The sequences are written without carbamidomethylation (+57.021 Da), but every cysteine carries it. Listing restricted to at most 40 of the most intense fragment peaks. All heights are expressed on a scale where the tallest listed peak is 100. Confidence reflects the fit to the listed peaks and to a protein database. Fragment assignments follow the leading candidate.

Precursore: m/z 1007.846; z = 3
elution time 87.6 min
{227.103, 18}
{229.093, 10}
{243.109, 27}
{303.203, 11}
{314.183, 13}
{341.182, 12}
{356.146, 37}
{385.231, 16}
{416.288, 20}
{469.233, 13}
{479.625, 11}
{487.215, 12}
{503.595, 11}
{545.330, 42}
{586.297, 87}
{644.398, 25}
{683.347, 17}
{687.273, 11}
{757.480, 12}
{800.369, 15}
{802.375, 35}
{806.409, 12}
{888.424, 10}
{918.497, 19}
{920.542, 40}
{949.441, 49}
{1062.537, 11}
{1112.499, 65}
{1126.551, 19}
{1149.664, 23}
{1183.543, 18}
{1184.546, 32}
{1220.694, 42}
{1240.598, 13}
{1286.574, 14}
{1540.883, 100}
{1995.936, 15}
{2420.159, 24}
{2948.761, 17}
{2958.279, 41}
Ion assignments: 303.203 [y3]; 416.288 [y4]; 545.330 [y5]; 644.398 [y6]; 757.480 [y7]; 920.542 [y8]; 1149.664 [y10]; 1220.694 [y11]; 243.109 [b3]; 888.424 [b9]; 687.273 [b7-NH3]; 800.369 [b8-NH3]; 1286.574 [b13-NH3]
Best match: GANVTCTIASDNVQGAELATQYLVELVGK
Assignment confidence: probable
Modifications: only the fixed ones; Elemental formula: C129H213N35O46S; Theoretical neutral mass: 3020.5125 Da; Bond coverage: 10 of 28; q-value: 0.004; Precursor neutral mass: 3020.516 Da; Order not shown by the fragments: G1-N3, V4-A9, S10-L18, T20-Q21, V27-K29

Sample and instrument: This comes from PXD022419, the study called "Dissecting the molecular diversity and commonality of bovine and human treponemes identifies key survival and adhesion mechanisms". Sample conditions: organism: Treponema phagedenis; material: cell pellet. Proteins were cut into peptides with trypsin. MS/MS acquired on Q Exactive.